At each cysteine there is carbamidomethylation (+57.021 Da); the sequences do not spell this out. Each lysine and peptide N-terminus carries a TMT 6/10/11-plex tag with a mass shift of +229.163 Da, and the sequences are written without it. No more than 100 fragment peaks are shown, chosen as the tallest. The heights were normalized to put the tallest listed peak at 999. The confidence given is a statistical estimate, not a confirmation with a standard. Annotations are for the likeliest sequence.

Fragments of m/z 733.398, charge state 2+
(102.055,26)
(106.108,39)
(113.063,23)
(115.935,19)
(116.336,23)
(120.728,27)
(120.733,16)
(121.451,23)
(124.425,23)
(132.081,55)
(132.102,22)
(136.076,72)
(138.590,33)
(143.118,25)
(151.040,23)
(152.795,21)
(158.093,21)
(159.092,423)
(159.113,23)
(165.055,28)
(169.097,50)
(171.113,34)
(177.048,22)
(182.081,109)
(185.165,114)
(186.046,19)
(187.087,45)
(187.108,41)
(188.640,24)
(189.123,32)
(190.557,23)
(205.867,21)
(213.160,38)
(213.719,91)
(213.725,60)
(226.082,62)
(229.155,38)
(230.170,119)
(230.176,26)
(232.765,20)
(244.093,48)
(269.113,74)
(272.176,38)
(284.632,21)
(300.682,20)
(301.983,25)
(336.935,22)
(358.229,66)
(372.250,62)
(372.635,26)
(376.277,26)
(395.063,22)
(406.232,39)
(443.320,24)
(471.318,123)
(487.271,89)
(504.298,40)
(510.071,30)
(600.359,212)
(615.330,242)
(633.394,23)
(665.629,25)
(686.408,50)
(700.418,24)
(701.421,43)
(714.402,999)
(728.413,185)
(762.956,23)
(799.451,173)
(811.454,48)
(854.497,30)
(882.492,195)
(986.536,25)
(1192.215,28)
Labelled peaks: y1 = 182.081; y2 = 269.113; b1 = 358.229; b2 = 487.271; b3 = 615.330; b4 = 728.413; b5 = 799.451; a4 = 700.418; E immonium = 102.055; Y immonium = 136.076; W immonium = 159.092; cleaved tag = 230.170
Possible peptides:
* QEQLAWIVSY, 99%
Mods: only the fixed ones
Molecular formula: C66[13C]4H105N14[15N]O19
Theoretical neutral mass: 1464.7816 Da
Intensity explained: 32%
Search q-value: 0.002
Source protein: RE59232p (CG7477, Q9VEG8)
Location: 80-89
Species: Drosophila melanogaster
Specificity: one end was not made by the enzyme
Order taken from the database: W6-V8

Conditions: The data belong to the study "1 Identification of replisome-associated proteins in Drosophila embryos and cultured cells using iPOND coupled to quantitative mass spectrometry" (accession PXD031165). Sample source (organism): Drosophila melanogaster. Conditions of this sample: material: whole embryos; time: 3-5 h after egg laying (post-MZT); extract: iPOND streptavidin pull-down of EdU-labelled nascent chromatin; multiplexed conditions: EdU pulse and thymidine chase replicates. Proteolysis was carried out with trypsin. The technique used to fragment the peptides was HCD.